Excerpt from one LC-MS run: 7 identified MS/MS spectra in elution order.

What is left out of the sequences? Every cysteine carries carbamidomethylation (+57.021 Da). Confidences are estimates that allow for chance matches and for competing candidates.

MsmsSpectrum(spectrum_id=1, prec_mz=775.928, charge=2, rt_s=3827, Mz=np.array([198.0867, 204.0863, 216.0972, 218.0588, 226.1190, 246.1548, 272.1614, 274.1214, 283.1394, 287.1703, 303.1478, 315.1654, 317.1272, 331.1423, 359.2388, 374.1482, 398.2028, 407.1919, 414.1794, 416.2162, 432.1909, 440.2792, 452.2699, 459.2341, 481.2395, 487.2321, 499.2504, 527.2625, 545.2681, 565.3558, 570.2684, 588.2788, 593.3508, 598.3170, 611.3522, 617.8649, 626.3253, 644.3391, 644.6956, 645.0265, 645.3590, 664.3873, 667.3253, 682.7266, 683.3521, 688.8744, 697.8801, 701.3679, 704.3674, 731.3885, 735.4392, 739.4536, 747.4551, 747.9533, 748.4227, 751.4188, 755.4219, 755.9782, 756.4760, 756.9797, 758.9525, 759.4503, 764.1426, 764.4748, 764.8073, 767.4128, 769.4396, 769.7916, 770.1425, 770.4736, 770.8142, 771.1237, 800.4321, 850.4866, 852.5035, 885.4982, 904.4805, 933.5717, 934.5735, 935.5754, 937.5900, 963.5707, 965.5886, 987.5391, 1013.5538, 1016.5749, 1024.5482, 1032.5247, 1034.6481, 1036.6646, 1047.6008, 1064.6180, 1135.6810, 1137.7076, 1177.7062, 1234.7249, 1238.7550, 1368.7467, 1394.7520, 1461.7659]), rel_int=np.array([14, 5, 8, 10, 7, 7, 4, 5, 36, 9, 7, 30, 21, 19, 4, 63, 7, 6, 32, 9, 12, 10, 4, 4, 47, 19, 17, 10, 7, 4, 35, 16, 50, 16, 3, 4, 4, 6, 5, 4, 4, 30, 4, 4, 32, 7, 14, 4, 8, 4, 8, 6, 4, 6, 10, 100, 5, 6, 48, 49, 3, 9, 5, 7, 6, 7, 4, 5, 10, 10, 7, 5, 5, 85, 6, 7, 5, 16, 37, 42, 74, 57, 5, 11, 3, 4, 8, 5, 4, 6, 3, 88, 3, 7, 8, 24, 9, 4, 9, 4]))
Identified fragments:
246.1548,y(2)
359.2388,y(3)
593.3508,y(5)
664.3873,y(6)
751.4188,y(7)
850.4866,y(8)
963.5707,y(9)
1064.6180,y(10)
1177.7062,y(11)
1234.7249,y(12)
617.8649,y(12)²⁺
1394.7520,y(13)
697.8801,y(13)²⁺
317.1272,b(2)
374.1482,b(3)
487.2321,b(4)
588.2788,b(5)
701.3679,b(6)
800.4321,b(7)
688.8744,b(13)²⁺
1047.6008,y(10)-NH3
570.2684,b(5)-H2O
683.3521,b(6)-H2O
644.3391,b(12)-H2O²⁺
459.2341,a(4)
767.4128,parent-NH3²⁺
218.0588,int(CG)
272.1614,int(GLT)
331.1423,int(CGL)
432.1909,int(CGLT)
Peptide candidates:
#1 (+43.01)-ICGLTLVSAPHLAR: 99%
Modified residues: carbamylation on the N-terminus; Bonds covered: 12 of 13; Order not shown by the fragments: P10-H11

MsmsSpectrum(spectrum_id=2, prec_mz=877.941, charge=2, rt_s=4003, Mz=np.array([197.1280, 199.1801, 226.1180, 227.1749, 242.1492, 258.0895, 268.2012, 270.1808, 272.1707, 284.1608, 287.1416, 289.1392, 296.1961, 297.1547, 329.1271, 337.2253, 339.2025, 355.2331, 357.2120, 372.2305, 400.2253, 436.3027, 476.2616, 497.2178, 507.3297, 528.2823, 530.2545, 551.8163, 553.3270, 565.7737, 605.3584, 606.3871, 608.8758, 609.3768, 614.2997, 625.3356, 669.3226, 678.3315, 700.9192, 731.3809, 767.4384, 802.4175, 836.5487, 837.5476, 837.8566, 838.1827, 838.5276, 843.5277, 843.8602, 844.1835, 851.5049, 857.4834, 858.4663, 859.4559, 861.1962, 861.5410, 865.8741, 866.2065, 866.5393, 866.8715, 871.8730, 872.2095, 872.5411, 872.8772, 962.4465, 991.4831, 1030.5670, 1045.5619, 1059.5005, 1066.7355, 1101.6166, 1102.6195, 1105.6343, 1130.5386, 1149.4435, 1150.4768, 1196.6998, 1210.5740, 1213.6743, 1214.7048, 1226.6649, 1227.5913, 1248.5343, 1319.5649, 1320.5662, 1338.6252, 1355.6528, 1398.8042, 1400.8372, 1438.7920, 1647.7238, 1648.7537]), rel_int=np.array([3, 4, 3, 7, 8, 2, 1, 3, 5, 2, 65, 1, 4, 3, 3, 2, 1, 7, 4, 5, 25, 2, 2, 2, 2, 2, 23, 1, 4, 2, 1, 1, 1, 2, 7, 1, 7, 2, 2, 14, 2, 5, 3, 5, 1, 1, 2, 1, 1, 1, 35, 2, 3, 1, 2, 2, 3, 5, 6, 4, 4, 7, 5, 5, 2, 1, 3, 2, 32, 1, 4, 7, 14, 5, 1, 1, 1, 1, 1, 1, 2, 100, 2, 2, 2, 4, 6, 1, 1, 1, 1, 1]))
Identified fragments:
272.1707,y(2)
476.2616,y(4)
731.3809,y(7)
802.4175,y(8)
962.4465,y(9)
1059.5005,y(10)
530.2545,y(10)²⁺
1130.5386,y(11)
565.7737,y(11)²⁺
1227.5913,y(12)
614.2997,y(12)²⁺
1355.6528,y(13)
678.3315,y(13)²⁺
287.1416,b(2)
400.2253,b(3)
528.2823,b(4)
625.3356,b(5)
1210.5740,y(12)-NH3
1338.6252,y(13)-NH3
669.3226,y(13)-H2O²⁺
372.2305,a(3)
199.1801,int(LL-CO)
226.1180,int(QP)
227.1749,int(LL)
242.1492,int(LQ)
258.0895,int(PC)
297.1547,int(QPA)
329.1271,int(APC)
339.2025,int(LQP)
355.2331,int(LLQ)
497.2178,int(PAPCA)
Peptide candidates:
#1 (+42.01)-MLLQPAPCAPSAGFPR: 99%
Modified residues: acetylation on the N-terminus; Bonds covered: 10 of 15; Order not shown by the fragments: M1-L2, P10-A12, G13-F14, P15-R16

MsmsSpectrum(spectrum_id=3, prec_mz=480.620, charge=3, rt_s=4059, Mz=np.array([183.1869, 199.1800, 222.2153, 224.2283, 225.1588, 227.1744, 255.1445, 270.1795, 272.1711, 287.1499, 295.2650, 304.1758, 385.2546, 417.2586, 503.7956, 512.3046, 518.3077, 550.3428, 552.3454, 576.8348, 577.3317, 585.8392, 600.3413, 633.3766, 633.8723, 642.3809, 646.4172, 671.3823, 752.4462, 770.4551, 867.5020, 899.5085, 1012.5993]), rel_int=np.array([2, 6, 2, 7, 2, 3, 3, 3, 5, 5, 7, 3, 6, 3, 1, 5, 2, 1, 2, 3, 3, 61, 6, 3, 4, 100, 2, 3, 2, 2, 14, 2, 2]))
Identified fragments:
272.1711,y(2)
385.2546,y(3)
600.3413,y(5)
671.3823,y(6)
770.4551,y(7)
867.5020,y(8)
512.3046,y(9)²⁺
585.8392,y(10)²⁺
642.3809,y(11)²⁺
270.1795,b(2)
255.1445,y(2)-NH3
503.7956,y(9)-NH3²⁺
576.8348,y(10)-H2O²⁺
577.3317,y(10)-NH3²⁺
633.8723,y(11)-NH3²⁺
752.4462,b(6)-NH3
304.1758,int(FR)
417.2586,int(LFR)
Peptide candidates:
#1 (+43.01)-ILFRPVASQLPR: 99%
Modified residues: carbamylation on the N-terminus; Bonds covered: 9 of 11; Order not shown by the fragments: S8-Q9, P11-R12

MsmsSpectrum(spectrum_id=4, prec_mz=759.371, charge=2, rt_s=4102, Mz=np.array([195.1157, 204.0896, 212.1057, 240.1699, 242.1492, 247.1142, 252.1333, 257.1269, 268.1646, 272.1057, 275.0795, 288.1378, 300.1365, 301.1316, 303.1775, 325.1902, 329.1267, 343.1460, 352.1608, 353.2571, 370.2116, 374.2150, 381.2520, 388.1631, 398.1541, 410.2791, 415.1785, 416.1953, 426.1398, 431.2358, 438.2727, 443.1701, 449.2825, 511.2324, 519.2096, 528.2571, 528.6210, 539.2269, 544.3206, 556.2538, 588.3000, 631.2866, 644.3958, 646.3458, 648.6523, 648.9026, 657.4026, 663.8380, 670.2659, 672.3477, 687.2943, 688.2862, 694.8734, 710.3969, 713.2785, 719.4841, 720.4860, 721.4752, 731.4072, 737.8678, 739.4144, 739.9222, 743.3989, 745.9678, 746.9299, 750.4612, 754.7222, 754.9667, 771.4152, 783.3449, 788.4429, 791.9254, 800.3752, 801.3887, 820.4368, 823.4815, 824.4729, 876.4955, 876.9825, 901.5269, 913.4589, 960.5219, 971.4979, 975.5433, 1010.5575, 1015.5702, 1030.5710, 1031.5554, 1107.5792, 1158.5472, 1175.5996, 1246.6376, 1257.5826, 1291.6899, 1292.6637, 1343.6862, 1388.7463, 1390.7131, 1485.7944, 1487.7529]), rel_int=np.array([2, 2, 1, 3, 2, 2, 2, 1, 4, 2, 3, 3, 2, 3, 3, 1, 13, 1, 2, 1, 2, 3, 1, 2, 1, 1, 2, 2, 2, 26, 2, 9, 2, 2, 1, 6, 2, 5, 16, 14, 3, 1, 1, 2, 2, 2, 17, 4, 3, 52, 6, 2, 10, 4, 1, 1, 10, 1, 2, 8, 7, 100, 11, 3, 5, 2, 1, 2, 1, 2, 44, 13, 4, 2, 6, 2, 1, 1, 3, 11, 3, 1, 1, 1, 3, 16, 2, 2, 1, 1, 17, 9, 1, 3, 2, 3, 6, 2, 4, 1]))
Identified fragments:
303.1775,y(2)
374.2150,y(3)
431.2358,y(4)
544.3206,y(5)
657.4026,y(6)
788.4429,y(7)
901.5269,y(8)
1015.5702,y(9)
1175.5996,y(10)
588.3000,y(10)²⁺
1246.6376,y(11)
1343.6862,y(12)
672.3477,y(12)²⁺
272.1057,b(2)
343.1460,b(3)
771.4152,y(7)-NH3
663.8380,y(12)-NH3²⁺
713.2785,b(6)-NH3
242.1492,int(LGA)
329.1267,int(PAC)
388.1631,int(CNI)
443.1701,int(PACN)
556.2538,int(PACNI)
687.2943,int(PACNIM)
Peptide candidates:
#1 (+43.01)-MPACNIMLLGAQR: 99%
Modified residues: carbamylation on the N-terminus; Bonds covered: 11 of 12; Order not shown by the fragments: Q12-R13

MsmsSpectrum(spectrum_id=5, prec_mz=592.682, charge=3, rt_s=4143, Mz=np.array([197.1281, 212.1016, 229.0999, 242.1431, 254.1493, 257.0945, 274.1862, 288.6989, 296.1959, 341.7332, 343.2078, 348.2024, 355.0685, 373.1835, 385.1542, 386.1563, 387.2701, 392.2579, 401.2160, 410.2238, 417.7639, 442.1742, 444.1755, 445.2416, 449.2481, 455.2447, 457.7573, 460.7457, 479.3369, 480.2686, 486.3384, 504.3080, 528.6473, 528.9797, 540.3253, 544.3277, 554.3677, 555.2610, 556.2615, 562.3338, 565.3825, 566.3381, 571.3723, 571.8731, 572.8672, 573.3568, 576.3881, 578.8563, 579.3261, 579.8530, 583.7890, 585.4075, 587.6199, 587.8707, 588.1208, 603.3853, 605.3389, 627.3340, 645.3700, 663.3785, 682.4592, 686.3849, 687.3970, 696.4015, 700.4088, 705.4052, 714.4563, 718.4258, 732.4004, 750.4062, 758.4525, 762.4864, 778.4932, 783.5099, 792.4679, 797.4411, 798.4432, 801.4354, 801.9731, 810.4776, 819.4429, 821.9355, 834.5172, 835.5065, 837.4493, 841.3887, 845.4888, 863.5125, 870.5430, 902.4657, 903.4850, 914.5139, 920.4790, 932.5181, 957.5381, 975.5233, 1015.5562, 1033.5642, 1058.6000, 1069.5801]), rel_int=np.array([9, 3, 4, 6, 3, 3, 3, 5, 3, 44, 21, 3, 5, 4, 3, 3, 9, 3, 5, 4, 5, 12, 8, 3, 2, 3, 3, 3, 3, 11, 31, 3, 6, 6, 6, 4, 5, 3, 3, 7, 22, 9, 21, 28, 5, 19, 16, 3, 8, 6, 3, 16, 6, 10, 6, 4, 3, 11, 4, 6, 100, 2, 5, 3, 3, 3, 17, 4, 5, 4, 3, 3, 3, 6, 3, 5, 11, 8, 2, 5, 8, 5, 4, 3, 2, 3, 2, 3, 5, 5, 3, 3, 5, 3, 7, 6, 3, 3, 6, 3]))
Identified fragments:
274.1862,y(2)
387.2701,y(3)
486.3384,y(4)
585.4075,y(5)
682.4592,y(6)
341.7332,y(6)²⁺
783.5099,y(7)
392.2579,y(7)²⁺
870.5430,y(8)
705.4052,y(13)²⁺
810.4776,y(15)²⁺
254.1493,b(2)
605.3389,b(5)
718.4258,b(6)
696.4015,y(13)-H2O²⁺
700.4088,b(6)-H2O
975.5233,b(9)-H2O
686.3849,b(13)-H2O²⁺
792.4679,b(15)-H2O²⁺
296.1959,int(PVV)
348.2024,int(PLH)
449.2481,int(PLHT)
562.3338,int(PLHTL)
663.3785,int(PLHTLT)
Peptide candidates:
#1 (+43.01)-LPLHTLTSSTPVVLVR: 99%
Modified residues: carbamylation on the N-terminus; Bonds covered: 12 of 15; Order not shown by the fragments: H4-T5, T7-S8, V15-R16

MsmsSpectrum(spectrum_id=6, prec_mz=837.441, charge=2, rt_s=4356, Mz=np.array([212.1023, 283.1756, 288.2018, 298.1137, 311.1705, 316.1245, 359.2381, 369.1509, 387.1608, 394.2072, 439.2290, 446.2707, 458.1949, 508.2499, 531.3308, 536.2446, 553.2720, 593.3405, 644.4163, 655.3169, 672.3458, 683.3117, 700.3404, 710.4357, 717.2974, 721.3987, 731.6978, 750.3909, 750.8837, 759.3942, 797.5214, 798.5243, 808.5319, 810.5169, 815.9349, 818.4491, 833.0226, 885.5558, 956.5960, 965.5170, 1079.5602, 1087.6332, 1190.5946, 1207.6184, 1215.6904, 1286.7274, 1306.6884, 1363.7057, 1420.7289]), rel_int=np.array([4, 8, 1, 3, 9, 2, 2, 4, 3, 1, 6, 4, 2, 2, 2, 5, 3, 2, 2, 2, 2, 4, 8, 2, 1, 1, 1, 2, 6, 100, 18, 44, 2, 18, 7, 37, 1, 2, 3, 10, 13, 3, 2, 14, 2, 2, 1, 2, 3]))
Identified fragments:
288.2018,y(2)
359.2381,y(3)
446.2707,y(4)
593.3405,y(5)
721.3987,y(6)
818.4491,y(7)
965.5170,y(8)
1079.5602,y(9)
1207.6184,y(10)
1306.6884,y(11)
1363.7057,y(12)
1420.7289,y(13)
759.3942,y(14)²⁺
311.1705,b(3)
1190.5946,y(10)-NH3
750.3909,y(14)-H2O²⁺
750.8837,y(14)-NH3²⁺
283.1756,a(3)
212.1023,int(PGG)
439.2290,int(PGGVQ)
553.2720,int(PGGVQN)
Peptide candidates:
#1 (+43.01)-LPGGVQNFPQFSALR: 99%
Modified residues: carbamylation on the N-terminus; Bonds covered: 13 of 14; Order not shown by the fragments: L14-R15

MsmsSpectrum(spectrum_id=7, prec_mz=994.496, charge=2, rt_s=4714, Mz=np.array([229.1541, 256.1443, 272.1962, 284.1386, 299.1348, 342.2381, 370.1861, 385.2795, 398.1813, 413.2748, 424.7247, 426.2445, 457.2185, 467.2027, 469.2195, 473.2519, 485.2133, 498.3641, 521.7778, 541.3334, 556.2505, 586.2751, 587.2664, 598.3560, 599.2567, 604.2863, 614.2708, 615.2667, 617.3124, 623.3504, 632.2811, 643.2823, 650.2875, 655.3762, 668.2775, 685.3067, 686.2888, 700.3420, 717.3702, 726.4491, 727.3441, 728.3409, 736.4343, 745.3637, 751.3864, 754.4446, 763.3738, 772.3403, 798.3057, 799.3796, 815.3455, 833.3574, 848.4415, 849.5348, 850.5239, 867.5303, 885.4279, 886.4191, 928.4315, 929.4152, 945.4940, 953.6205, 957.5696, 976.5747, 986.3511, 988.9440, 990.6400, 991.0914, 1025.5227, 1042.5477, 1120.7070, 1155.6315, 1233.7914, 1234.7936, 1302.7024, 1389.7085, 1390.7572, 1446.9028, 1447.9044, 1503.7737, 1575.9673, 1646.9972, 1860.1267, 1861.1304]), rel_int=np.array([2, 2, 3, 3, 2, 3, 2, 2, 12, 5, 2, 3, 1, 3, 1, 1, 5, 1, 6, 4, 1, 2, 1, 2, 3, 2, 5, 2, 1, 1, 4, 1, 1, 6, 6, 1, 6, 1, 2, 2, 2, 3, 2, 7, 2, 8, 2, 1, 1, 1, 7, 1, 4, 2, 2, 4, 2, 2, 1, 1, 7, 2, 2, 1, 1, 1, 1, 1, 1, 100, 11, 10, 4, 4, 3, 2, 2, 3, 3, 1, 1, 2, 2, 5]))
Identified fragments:
426.2445,y(4)
751.3864,y(7)
848.4415,y(8)
945.4940,y(9)
473.2519,y(9)²⁺
1042.5477,y(10)
521.7778,y(10)²⁺
1155.6315,y(11)
1302.7024,y(12)
1503.7737,y(14)
299.1348,b(3)
485.2133,b(4)
599.2567,b(5)
686.2888,b(6)
833.3574,b(7)
1025.5227,y(10)-NH3
467.2027,b(4)-H2O
668.2775,b(6)-H2O
815.3455,b(7)-H2O
928.4315,b(8)-H2O
929.4152,b(8)-NH3
457.2185,a(4)
256.1443,int(PW-CO)
284.1386,int(PW)
398.1813,int(PWN)
469.2195,int(APWN)
617.3124,int(PPPPPM)
632.2811,int(PWNSF)
745.3637,int(PWNSFL)
Peptide candidates:
#1 (+43.01)-SAPWNSFLPPPPPMPGPR: 99%
Modified residues: carbamylation on the N-terminus; Bonds covered: 10 of 17; Order not shown by the fragments: S1-P3, P12-M14, P15-R18

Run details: Sample origin: Homo sapiens. Digestion: trypsin. Fragment ions were generated by HCD.